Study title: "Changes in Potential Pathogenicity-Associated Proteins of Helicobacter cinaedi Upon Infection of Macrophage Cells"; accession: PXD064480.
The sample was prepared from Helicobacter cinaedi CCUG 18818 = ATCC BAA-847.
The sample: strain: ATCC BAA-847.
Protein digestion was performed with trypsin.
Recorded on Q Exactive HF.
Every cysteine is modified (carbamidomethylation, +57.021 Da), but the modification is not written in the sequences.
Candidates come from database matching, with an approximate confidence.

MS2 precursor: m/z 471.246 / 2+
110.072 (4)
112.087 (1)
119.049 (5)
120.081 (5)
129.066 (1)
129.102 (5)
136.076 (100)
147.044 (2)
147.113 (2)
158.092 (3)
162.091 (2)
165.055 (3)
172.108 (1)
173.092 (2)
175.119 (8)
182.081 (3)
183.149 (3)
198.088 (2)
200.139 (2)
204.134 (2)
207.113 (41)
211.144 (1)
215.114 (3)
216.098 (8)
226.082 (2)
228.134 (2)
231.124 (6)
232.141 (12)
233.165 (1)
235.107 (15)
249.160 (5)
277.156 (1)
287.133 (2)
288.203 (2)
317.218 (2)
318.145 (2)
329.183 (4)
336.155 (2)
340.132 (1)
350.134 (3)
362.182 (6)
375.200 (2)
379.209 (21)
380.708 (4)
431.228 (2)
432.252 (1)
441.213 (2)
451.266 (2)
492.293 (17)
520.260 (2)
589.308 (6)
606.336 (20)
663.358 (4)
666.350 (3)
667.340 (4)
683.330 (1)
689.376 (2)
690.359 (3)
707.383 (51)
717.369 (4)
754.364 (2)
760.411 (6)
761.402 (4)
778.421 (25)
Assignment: YATNLFGR, confident
Chemical formula: C43H64N12O12
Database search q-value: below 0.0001
From protein: Transketolase (tktA, A0AAI8MN88)
Protein positions: 142-149
Organism: Helicobacter cinaedi
Measured neutral mass: 940.477 Da
Peak identities: R-NH3 immonium at 112.09, F immonium at 120.08, Y immonium at 136.08, y1-NH3+ at 158.09, internal-AT at 173.09, y1+ at 175.12, internal-TN-H2O at 198.09, internal-NL-CO at 200.14, a2+ at 207.11, y2-NH3+ at 215.11, internal-TN at 216.10, internal-NL at 228.13, y2+ at 232.14, b2+ at 235.11, internal-ATN at 287.13, b3-H2O+ at 318.15, internal-TNL at 329.18, b3+ at 336.16, y3-NH3+ at 362.18, internal-NLF at 375.20, y3+ at 379.21, y7-H2O++ at 380.71, y4+ at 492.29, y5-NH3+ at 589.31, y5+ at 606.34, y6-H2O+ at 689.38, y6-NH3+ at 690.36, y6+ at 707.38, y7-H2O+ at 760.41, y7+ at 778.42